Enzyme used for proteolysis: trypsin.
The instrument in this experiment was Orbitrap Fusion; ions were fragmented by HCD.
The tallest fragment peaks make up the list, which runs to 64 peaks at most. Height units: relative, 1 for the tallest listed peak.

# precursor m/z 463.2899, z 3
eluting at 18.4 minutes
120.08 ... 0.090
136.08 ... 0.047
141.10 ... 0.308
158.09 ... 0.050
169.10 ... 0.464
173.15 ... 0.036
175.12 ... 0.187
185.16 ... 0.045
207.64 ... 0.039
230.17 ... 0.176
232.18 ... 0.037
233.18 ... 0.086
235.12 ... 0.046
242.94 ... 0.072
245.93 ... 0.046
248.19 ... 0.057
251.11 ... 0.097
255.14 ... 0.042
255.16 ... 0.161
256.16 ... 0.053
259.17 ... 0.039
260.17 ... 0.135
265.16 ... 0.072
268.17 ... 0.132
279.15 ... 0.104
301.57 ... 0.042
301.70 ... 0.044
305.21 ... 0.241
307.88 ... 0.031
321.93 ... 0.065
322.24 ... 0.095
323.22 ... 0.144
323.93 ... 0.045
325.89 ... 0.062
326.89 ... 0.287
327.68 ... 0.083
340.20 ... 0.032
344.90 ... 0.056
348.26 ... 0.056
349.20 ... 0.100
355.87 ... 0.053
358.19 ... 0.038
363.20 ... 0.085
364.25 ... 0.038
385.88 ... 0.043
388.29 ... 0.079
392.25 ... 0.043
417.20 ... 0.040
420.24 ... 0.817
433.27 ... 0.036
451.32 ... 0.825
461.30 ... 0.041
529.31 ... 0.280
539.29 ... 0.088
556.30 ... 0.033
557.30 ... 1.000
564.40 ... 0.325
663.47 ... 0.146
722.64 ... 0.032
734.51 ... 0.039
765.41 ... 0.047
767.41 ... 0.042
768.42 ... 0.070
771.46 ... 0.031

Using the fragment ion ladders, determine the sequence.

From precursor m/z 463.2899 and charge 3+, the neutral mass comes to 1386.848 Da.

y ions, from the C-terminus, starting at water plus a proton (19.018):
y1 451.32: +432.30 = K(+304.21)
y2 564.40: +113.08 = L/I
y3 663.47: +99.07 = V
y4 734.51: +71.04 = A
Taking the last y ion from MH+ leaves 653.35 = a gap that could be W + Y, after taking off the terminal +304.21

The b series is read from the N-terminus and starts from a proton (1.007):
b1 420.24: +419.23 = D with the terminal +304.21
b2 557.30: +137.06 = H

Joining the ladders at b 557.30 and y 734.51: 97.05 = P

Calculated mass 1386.848 Da; matched peptide [+304.2071]-DHPAVIK[+304.2071]. The masses do not tell L from I, so that choice is not read from the ladders.

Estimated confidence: high, 99%
Explained peaks: 141.10 [int PA-CO] | 169.10 [int PA] | 235.12 [int HP] | 268.17 [int PAV] | 279.15 [b2^2] | 305.21 [whole tag] | 327.68 [b3^2] | 363.20 [b4^2] | 392.25 [a1] | 420.24 [b1] | 451.32 [y1] | 529.31 [a2] | 539.29 [b2-H2O] | 557.30 [b2] | 564.40 [y2] | 663.47 [y3] | 734.51 [y4]